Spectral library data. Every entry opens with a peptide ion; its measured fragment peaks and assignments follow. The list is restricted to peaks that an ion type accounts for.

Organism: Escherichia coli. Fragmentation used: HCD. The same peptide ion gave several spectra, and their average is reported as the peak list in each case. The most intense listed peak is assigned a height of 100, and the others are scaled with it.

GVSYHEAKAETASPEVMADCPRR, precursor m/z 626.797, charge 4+
- 102.056 : 13 immonium E
- 110.072 : 91 immonium H
- 129.103 : 100 a2
- 136.076 : 47 immonium Y
- 157.098 : 20 b2
- 175.120 : 21 y1
- 244.130 : 8 b3
- 266.145 : 15 y4++
- 314.135 : 8 internal-SPE
- 326.172 : 12 internal-PEV
- 370.153 : 7 internal-SYH-H2O
- 388.165 : 11 internal-SYH
- 474.233 : 7 y8++
- 514.257 : 7 y4-NH3
- 517.208 : 7 internal-SYHE
- 531.284 : 25 y4
- 587.281 : 21 b11++
- 630.797 : 11 y11++
- 666.315 : 7 b13++
- 700.324 : 8 y6-NH3
- 716.838 : 10 y13++
- 717.344 : 11 y6
- 816.879 : 7 y15++
- 831.362 : 8 y7-NH3
ID confidence: 99%

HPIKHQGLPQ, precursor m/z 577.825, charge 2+
- 84.082 : 3 immonium K-NH3
- 86.097 : 2 immonium L/I
- 101.072 : 2 immonium Q
- 110.072 : 35 immonium H
- 147.077 : 13 y1
- 227.104 : 5 y2-NH3
- 235.120 : 13 b2
- 244.130 : 100 y2
- 299.175 : 2 internal-QGL
- 330.194 : 4 b3-H2O
- 357.215 : 2 y3
- 436.234 : 4 internal-HQGL
- 447.259 : 3 b8-H2O++
- 456.263 : 4 b8++
- 458.288 : 3 b4-H2O
- 504.791 : 4 b9++
- 509.298 : 10 y9++
- 568.821 : 8 precursor-H2O++
- 595.351 : 2 b5-H2O
- 679.356 : 2 y6
- 798.445 : 2 b7
- 883.529 : 4 a8
- 893.517 : 14 b8-H2O
- 894.507 : 5 b8-H2O 13C
- 911.526 : 14 b8
- 920.527 : 2 y8
- 1017.584 : 4 y9
ID confidence: 99%

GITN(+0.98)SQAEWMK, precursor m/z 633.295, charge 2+
- 129.103 : 16 y1-H2O
- 130.087 : 11 y1-NH3
- 143.118 : 100 a2
- 147.113 : 21 y1
- 159.092 : 6 immonium W
- 171.113 : 46 b2
- 187.144 : 6 internal-IT-CO
- 197.128 : 3 internal-IT-H2O
- 199.071 : 4 internal-TN(+0.98)-H2O
- 203.066 : 3 internal-N(+0.98)S
- 215.139 : 7 internal-IT
- 216.098 : 5 internal-SQ
- 217.082 : 11 internal-TN(+0.98)
- 272.160 : 6 b3
- 278.154 : 13 y2
- 286.103 : 3 internal-TN(+0.98)S-H2O
- 287.135 : 3 internal-SQA
- 304.114 : 4 internal-TN(+0.98)S
- 387.166 : 4 internal-AEW
- 402.163 : 3 internal-N(+0.98)SQA
- 464.234 : 18 y3
- 539.240 : 2 y9-H2O++
- 575.264 : 3 y4-H2O
- 593.277 : 9 y4
- 664.314 : 16 y5
- 775.344 : 5 y6-NH3
- 792.368 : 9 y6
- 879.405 : 17 y7
- 994.432 : 17 y8
- 1077.470 : 2 y9-H2O
- 1095.479 : 19 y9
ID confidence: 99%

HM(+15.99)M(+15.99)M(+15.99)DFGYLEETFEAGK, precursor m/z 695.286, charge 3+
- 120.081 : 48 immonium F
- 129.102 : 35 y1-H2O
- 136.076 : 100 immonium Y
- 147.113 : 10 y1
- 204.134 : 11 y2
- 275.171 : 21 y3
- 347.604 : 12 b5++
- 449.647 : 12 b7++
- 551.281 : 19 y5
- 652.329 : 19 y6
- 763.360 : 11 y7-H2O
- 781.371 : 29 y7
- 892.404 : 11 y8-H2O
- 898.288 : 41 b7
- 910.419 : 50 y8
- 911.409 : 16 y8 13C
- 997.350 : 16 b8-CH4SO
- 1023.497 : 18 y9
- 1061.350 : 33 b8
ID confidence: 99%

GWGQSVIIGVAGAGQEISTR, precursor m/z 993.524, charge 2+
- 101.071 : 18 immonium Q
- 158.093 : 11 y1-NH3
- 159.092 : 28 immonium W
- 175.119 : 93 y1
- 187.108 : 8 internal-SV
- 201.124 : 8 internal-IS
- 215.139 : 32 internal-EI-CO
- 216.114 : 16 a2
- 243.134 : 25 internal-EI
- 244.109 : 43 b2
- 255.109 : 14 internal-GQS-H2O
- 273.120 : 11 internal-GQS
- 301.130 : 8 b3
- 363.200 : 13 y3
- 476.285 : 16 y4
- 597.281 : 8 b6-H2O
- 728.367 : 9 b7
- 790.408 : 12 y7
- 918.465 : 32 y9
- 972.472 : 17 y10-NH3
- 989.503 : 44 y10
- 1088.570 : 17 y11
- 1145.592 : 100 y12
- 1258.678 : 66 y13
- 1371.761 : 48 y14
- 1470.832 : 13 y15
- 1557.860 : 16 y16
ID confidence: 99%